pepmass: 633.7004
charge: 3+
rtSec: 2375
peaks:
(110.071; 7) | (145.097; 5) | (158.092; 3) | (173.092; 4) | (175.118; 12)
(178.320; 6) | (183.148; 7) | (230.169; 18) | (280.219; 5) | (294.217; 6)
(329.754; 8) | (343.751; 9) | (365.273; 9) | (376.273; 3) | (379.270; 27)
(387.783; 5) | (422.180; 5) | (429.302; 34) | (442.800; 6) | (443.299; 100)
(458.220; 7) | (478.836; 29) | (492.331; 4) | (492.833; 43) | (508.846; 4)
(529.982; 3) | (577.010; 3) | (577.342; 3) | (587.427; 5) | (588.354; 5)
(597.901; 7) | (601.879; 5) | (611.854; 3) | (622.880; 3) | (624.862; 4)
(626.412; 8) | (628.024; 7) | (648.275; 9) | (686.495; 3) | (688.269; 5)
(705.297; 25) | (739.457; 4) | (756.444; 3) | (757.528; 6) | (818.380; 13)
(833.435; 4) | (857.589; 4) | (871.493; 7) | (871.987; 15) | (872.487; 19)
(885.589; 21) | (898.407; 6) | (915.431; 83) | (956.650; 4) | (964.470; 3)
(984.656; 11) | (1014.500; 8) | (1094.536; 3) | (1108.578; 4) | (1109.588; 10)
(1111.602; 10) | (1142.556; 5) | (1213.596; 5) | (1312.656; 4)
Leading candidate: [TMT6plex]-K[TMT6plex]VAQVPLGPEC[Carbamidomethyl]SR
P(correct): 99%
Competing matches: n/a
Chemical formula: C77[13C]8H145N21[15N]2O23S; Calculated mass: 1898.0813 Da; Precursor error: -1.0 ppm; Share of listed intensity explained: 66%; Species: Homo sapiens; Measured neutral mass: 1898.079 Da
Matched peaks:
| m/z | ion |
|---|---|
| 158.092 | y1-NH3 |
| 175.118 | y1 |
| 230.169 | cleaved tag |
| 294.217 | b1(2+) |
| 343.751 | b2(2+) |
| 379.270 | b3(2+) |
| 422.180 | y3 |
| 443.299 | b4(2+) |
| 458.220 | y8(2+) |
| 492.833 | b5(2+) |
| 587.427 | b1 |
| 597.901 | b7(2+) |
| 626.412 | b8(2+) |
| 628.024 | precursor-NH3(3+) |
| 648.275 | y5 |
| 686.495 | b2 |
| 688.269 | y6-NH3 |
| 705.297 | y6 |
| 739.457 | b10(2+) |
| 757.528 | b3 |
| 818.380 | y7 |
| 857.589 | a4 |
| 885.589 | b4 |
| 898.407 | y8-NH3 |
| 915.431 | y8 |
| 984.656 | b5 |
| 1014.500 | y9 |
| 1142.556 | y10 |
| 1213.596 | y11 |
| 1312.656 | y12 |

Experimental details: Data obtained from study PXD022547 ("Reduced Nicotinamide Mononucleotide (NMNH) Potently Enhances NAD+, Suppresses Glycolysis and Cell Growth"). Sampled organism(s): Homo sapiens. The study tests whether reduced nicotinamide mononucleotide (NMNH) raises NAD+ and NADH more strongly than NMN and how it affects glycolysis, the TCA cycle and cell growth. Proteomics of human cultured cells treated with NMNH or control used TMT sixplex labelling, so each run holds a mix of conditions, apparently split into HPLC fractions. The proteins underwent trypsin digestion. Tandem mass spectra were obtained on Orbitrap Fusion Lumos by means of HCD fragmentation.